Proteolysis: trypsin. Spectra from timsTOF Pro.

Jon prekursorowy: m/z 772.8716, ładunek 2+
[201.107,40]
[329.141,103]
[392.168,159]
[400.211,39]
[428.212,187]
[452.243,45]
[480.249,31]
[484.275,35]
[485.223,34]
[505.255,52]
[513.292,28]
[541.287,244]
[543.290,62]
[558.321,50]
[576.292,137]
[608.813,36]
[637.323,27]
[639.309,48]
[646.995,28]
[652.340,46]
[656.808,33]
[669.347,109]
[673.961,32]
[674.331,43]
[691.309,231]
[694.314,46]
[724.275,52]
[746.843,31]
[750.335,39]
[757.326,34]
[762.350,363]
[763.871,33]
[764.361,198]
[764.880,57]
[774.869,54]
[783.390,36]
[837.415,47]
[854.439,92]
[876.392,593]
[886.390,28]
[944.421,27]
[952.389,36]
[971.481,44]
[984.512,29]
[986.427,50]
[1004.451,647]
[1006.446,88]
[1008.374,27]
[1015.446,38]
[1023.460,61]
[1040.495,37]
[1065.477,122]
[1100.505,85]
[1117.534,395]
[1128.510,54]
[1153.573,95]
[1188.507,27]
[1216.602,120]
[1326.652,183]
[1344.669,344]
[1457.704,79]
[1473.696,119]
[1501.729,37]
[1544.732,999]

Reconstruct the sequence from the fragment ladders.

The precursor m/z of 772.8716 at charge 2+ translates to a neutral mass of 1543.729 Da.

The y series goes from the C-terminus, and its starting value is water plus a proton (19.018):
y? 392.168: +373.150 = a gap (residues unknown)
y? 505.255: +113.087 = L/I
y? 576.292: +71.037 = A
y? 691.309: +115.017 = D
y? 762.350: +71.041 = A
y? 876.392: +114.042 = N
y? 1004.451: +128.059 = Q
y? 1117.534: +113.083 = L/I
y? 1216.602: +99.068 = V
y? 1344.669: +128.067 = Q
y? 1473.696: +129.027 = E
From the final y ion to the whole peptide (MH+): 71.04 = A

For the b series, read from the N-terminus and start from a proton (1.007):
b? 329.141: +328.134 = a gap (residues unknown)
b? 428.212: +99.071 = V
b? 541.287: +113.075 = L/I
b? 669.347: +128.060 = Q
b? 783.390: +114.043 = N
b? 854.439: +71.049 = A
b? 1040.495: +186.056 = a gap that could be A + D, or E + G
b? 1153.573: +113.078 = L/I
Spacing between the final b ion and MH+ minus water: 373.15 = a gap (residues unknown)

Partial sequence: AEQVLQNADAL[373.150]. L is written for L/I.

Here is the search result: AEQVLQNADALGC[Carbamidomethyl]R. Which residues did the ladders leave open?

GC[Carbamidomethyl]R weighs 373.153, for the gap of 373.150.
Peptide mass: 1543.741 Da (calculated).

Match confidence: 99%
Peak assignments:
mz,ion
1544.732,precursor
1004.451,y9
876.392,y8
1117.534,y10
762.350,y7
1344.669,y12
541.287,b5
691.309,y6
764.361,precursor-NH3^2+
428.212,b4
1326.652,y12-H2O
392.168,y3
576.292,y5
1216.602,y11
1473.696,y13
669.347,b6
329.141,b3
1153.573,b11
854.439,b8
1100.505,y10-NH3
1023.460,b10-NH3
505.255,y4
986.427,y9-H2O
837.415,b8-NH3
652.340,b6-NH3
1040.495,b10
783.390,b7
608.813,y11^2+
763.871,precursor-H2O^2+